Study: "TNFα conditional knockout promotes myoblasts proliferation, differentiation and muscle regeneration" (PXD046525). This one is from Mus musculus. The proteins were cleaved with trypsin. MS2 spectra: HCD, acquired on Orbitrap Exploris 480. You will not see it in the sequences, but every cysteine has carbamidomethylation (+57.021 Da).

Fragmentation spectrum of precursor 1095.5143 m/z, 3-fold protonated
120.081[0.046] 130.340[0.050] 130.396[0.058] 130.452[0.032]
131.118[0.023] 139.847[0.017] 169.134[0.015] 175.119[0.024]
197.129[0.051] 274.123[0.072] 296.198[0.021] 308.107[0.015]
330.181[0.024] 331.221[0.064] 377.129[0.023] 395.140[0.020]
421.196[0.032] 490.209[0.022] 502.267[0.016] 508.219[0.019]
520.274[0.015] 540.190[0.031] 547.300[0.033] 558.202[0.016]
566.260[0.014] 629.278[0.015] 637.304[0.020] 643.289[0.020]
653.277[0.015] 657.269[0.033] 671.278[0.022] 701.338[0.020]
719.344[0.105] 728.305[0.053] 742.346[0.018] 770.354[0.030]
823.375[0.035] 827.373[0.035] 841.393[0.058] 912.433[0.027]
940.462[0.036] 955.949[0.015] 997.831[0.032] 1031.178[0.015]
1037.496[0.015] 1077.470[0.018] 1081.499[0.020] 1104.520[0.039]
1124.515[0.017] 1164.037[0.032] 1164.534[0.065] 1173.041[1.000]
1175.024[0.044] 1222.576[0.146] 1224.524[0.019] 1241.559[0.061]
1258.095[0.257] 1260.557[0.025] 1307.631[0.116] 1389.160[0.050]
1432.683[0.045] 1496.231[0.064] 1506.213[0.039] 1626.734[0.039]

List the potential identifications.
ICFSYVAVPSSYSPSVALDYMLDGDTDRR
Posterior probability: 99%

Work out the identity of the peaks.
120.08  immonium F
169.13  VP-CO internal
175.12  y1
197.13  VP internal
274.12  b2
308.11  CF internal
331.22  y2
377.13  CFS-H2O internal
395.14  CFS internal
421.20  b3
490.21  b4-H2O
508.22  b4
547.30  y4
558.20  CFSY internal
653.28  b5-H2O
701.34  y6-H2O
719.34  y6
770.35  b6
823.38  b7-H2O
841.39  b7
912.43  y16^2
940.46  b8
955.95  y17^2
1124.52  y20^2
1164.04  y21-H2O^2
1164.53  y21-NH3^2
1173.04  y21^2
1222.58  y22^2
1224.52  y10-NH3
1241.56  y10
1258.10  y23^2
1307.63  y24^2
1389.16  y25^2
1432.68  y26^2
1506.21  y27^2